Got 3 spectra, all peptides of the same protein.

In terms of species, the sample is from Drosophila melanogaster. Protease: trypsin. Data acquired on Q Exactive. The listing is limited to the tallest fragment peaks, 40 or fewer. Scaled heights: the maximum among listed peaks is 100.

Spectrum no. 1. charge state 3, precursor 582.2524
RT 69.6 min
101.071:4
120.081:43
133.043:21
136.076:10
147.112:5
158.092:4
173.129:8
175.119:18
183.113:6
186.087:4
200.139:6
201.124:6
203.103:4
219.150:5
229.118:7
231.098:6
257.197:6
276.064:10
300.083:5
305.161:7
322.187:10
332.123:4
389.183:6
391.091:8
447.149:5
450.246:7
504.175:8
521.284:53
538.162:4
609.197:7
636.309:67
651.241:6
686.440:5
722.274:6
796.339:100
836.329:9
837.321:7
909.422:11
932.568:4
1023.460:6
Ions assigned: 175.119 y1 | 322.187 y2 | 450.246 y3 | 521.284 y4 | 636.309 y5 | 796.339 y6 | 909.422 y7 | 1023.460 y8 | 229.118 b2 | 504.175 b4 | 651.241 b5 | 722.274 b6 | 836.329 b7 | 158.092 y1-NH3 | 305.161 y2-NH3 | 201.124 a2 | 186.087 int AN | 276.064 int DC[+57.0215] | 391.091 int DDC[+57.0215] | 538.162 int DDC[+57.0215]F | 101.071 Imm-Q | 120.081 Imm-F | 133.043 Imm-C(cam)
Leading candidate: IDDC[+57.0215]FANIC[+57.0215]DAQFR - very strong

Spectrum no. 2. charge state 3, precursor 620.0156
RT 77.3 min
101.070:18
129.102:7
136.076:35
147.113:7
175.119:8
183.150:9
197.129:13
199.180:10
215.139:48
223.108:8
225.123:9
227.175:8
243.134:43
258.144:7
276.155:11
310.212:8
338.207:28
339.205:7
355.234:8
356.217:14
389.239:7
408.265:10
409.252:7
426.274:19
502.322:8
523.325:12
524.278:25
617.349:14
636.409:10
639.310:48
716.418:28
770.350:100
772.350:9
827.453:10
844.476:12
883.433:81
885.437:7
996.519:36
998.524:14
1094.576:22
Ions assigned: 147.113 y1 | 276.155 y2 | 389.239 y3 | 502.322 y4 | 617.349 y5 | 716.418 y6 | 844.476 y7 | 1094.576 y9 | 355.234 b3 | 426.274 b4 | 523.325 b5 | 636.409 b6 | 129.102 y1-H2O | 258.144 y2-H2O | 827.453 y7-NH3 | 225.123 b2-NH3 | 338.207 b3-NH3 | 408.265 b4-H2O | 101.070 a1 | 339.205 int PIQ | 356.217 int LIE | 136.076 Imm-Y
Leading candidate: QLIAPIQSYQVDLIEK - very strong

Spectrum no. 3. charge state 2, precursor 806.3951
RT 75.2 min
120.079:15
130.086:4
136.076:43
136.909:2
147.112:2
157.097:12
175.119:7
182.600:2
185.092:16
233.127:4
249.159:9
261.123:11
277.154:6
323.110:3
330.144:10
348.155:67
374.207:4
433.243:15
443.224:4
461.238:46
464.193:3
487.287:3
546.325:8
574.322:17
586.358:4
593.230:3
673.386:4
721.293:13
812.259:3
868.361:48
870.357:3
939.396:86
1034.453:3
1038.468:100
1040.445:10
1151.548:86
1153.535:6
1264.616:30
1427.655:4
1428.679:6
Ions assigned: 175.119 y1 | 464.193 y3 | 593.230 y4 | 721.293 y5 | 868.361 y6 | 939.396 y7 | 1038.468 y8 | 1151.548 y9 | 185.092 b2 | 348.155 b3 | 461.238 b4 | 574.322 b5 | 673.386 b6 | 330.144 b3-H2O | 443.224 b4-H2O | 157.097 a2 | 433.243 a4 | 546.325 a5 | 233.127 int PY-CO | 249.159 int YI-CO | 261.123 int PY | 277.154 int YI | 374.207 int PYI | 487.287 int PYII | 586.358 int PYIIV | 120.079 Imm-F | 136.076 Imm-Y
Leading candidate: SPYIIVAFQEC[+57.0215]ER - very strong

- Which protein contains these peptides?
  Male fertility factor kl5 (kl-5, Q5LJN5).